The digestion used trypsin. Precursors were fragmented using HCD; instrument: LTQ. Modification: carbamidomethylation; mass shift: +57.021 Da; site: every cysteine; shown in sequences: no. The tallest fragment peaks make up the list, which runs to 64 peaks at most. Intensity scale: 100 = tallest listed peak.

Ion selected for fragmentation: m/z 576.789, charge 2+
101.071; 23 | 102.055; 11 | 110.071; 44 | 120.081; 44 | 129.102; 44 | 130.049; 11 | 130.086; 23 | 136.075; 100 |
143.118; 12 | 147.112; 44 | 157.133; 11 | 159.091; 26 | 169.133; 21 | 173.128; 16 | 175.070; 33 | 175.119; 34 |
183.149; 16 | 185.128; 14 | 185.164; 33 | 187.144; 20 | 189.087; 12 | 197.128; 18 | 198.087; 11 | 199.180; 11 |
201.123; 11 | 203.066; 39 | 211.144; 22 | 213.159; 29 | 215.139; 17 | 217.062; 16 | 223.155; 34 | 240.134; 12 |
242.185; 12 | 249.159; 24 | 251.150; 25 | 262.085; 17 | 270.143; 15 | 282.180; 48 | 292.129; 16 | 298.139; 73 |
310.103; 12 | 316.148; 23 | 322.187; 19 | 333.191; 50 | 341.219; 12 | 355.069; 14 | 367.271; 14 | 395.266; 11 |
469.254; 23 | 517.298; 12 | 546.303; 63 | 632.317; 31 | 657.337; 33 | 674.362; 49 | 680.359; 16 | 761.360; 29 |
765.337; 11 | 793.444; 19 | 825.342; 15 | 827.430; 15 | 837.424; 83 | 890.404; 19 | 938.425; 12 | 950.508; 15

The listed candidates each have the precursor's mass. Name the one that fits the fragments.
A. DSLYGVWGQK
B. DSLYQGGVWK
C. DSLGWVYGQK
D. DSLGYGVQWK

Candidate B, DSLYQGGVWK. Matched b and y fragment ions: 6 for A, 8 for B, 5 for C and 6 for D.

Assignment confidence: confident
Identified fragments: 101.071 is imm Q, 129.102 is y1-H2O, 130.086 is y1-NH3, 136.075 is imm Y, 147.112 is y1, 159.091 is imm W, 175.070 is a2, 203.066 is b2, 298.139 is b3-H2O, 316.148 is b3, 333.191 is y2, 546.303 is y5, 657.337 is y6-NH3, 674.362 is y6, 837.424 is y7, 950.508 is y8
Looks chimeric with: M(ox)NEEYFFR (2+, m/z 576.24): 175.119 is y1, 262.085 is b2, 322.187 is y2, 469.254 is y3, 632.317 is y4, 761.360 is y5, 890.404 is y6